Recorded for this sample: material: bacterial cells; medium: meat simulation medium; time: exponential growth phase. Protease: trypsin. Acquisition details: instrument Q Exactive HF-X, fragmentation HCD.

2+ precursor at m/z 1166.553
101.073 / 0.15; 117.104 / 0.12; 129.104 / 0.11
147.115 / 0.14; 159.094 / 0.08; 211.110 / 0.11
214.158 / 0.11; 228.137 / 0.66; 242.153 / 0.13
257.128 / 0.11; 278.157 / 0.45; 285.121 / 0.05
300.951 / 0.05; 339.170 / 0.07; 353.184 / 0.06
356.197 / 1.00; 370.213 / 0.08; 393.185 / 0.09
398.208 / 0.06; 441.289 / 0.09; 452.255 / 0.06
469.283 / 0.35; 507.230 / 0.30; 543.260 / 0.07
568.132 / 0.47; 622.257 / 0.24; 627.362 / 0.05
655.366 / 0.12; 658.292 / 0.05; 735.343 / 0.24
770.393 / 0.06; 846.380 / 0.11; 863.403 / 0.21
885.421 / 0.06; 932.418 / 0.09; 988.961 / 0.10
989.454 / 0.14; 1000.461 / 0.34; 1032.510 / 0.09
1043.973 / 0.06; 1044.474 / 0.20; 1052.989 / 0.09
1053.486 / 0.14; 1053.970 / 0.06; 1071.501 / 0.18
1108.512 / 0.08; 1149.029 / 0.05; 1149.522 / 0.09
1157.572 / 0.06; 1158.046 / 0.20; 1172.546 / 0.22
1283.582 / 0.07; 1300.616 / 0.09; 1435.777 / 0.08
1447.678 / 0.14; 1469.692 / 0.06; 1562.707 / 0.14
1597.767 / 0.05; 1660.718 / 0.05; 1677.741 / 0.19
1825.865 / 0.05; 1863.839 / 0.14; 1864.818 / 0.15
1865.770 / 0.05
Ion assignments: 356.20 is b3, 228.14 is b2, 278.16 is y2, 469.28 is b4, 1000.46 is y8, 507.23 is y4, 622.26 is y5, 735.34 is y6, 1172.55 is y10, 863.40 is y7, 1158.05 is parent-NH3^2, 1044.47 is y17-NH3^2, 1677.74 is y14, 1071.50 is y9, 101.07 is immonium Q, 1863.84 is y15, 1053.49 is y9-H2O, 1447.68 is y12, 147.12 is y1, 1562.71 is y13, 242.15 is internal QL, 655.37 is b5, 257.13 is internal QQ, 211.11 is b2-NH3, 214.16 is internal QL-CO, 846.38 is y7-NH3, 129.10 is y1-H2O, 988.96 is y16^2, 932.42 is y15^2, 1052.99 is y17^2, 393.19 is y3, 441.29 is a4, 1300.62 is y11, 1108.51 is y18-NH3^2, 159.09 is immonium W, 370.21 is internal QQL, 339.17 is b3-NH3, 543.26 is internal QLWD, 1283.58 is y11-NH3, 770.39 is b6, 885.42 is b7, 452.26 is b4-NH3, 1469.69 is b12, 1043.97 is y17-H2O^2, 1597.77 is b13, 1825.87 is b15, 1660.72 is y14-NH3
Ranked matches:
1. VQQLWDDFQTAHQLDNDMK	99%
Modified residues: none
Bond coverage: 17 of 18
Measured neutral mass: 2331.091 Da